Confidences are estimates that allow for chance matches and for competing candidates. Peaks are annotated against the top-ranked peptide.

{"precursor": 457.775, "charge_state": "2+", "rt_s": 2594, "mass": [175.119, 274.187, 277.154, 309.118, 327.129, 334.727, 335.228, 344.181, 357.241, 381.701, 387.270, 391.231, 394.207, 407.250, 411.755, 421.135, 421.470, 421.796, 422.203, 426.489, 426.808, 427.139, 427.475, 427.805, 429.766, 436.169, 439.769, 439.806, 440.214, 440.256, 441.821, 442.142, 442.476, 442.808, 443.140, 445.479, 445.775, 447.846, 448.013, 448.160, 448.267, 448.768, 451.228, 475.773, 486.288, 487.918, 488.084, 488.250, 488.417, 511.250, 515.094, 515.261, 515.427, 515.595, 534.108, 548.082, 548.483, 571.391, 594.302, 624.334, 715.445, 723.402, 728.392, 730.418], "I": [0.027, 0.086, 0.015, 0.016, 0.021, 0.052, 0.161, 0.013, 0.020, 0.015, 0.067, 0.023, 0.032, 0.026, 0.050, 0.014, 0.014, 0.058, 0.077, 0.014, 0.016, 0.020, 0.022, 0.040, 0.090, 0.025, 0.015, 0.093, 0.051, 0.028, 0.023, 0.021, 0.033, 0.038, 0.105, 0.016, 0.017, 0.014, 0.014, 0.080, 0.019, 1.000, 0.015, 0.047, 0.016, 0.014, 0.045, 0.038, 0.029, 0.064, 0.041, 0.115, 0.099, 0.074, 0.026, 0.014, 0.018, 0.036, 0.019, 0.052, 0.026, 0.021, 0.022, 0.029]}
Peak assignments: y1 +R (175.119) | y2 +V (274.187) | y3 +I (387.270) | y5 +IA (571.391) | y7 +GS (715.445) | b4-NH3 (327.129) | b5-NH3 (440.214) | b6-NH3 (511.250) | b7-NH3 (624.334) | b8-NH3 (723.402) | prec-H2O²⁺ (448.768)
Shortlist:
  QAGSIAIVR (0.99)
Chemical formula: C39H71N13O12; Theoretical neutral mass: 913.5345 Da; Explained intensity: 42%; Bonds covered: 5 of 8; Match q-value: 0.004; Protein match: Mixed lineage kinase domain-like protein (MLKL, Q8NB16); Organism: Homo sapiens

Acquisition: The sample was prepared from Homo sapiens. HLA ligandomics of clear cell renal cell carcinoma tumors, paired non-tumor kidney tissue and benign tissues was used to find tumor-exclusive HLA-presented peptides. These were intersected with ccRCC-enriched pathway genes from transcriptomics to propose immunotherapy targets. Recorded for this sample: material: tumor tissue; clinical group: clear cell renal cell carcinoma; extract: HLA class I peptides (W6/32 immunoprecipitation). Enzyme: none (no digestion step). The peptide ions were fragmented by CID; the mass spectrometer was LTQ Orbitrap.